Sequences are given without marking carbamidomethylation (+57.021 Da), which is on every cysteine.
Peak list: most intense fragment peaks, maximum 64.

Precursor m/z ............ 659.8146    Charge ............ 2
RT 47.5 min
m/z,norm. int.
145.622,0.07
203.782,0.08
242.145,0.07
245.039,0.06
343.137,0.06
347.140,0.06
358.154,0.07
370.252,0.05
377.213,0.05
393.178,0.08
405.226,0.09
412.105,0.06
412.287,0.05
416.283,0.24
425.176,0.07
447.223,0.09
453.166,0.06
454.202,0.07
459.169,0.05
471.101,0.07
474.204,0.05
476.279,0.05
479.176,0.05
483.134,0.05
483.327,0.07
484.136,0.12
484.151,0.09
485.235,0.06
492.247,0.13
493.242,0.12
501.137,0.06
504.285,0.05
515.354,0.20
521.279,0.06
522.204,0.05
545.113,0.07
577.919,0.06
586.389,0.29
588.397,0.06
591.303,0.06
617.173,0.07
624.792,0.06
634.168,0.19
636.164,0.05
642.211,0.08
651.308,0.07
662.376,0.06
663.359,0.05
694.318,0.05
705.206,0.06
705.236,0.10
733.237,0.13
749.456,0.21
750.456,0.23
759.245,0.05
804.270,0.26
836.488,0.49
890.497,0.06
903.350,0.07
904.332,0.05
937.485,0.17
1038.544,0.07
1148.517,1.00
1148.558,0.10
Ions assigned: y6 at 586.39 | b7 at 804.27 | y4 at 416.28 | y7 at 749.46 | y5 at 515.35 | b6 at 733.24 | prec-NH3^2+ at 651.31 | b8 at 903.35
Candidate sequences: {"DGSM(+15.99)YYAVAVVK": "90%"}
Modifications: oxidation on M4 | Elemental formula: C59H91N13O19S | Theoretical neutral mass: 1317.6275 Da | Explained intensity: 21% | Cleavages seen: 4 of 11 | Protein: Serotransferrin (meltf, A0A8C9YU00) | Order not fixed by the main ion series: D1-Y5, A9-K12

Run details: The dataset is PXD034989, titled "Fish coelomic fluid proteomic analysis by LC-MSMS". Digestion of the proteins employed trypsin. MS/MS acquired on timsTOF Pro.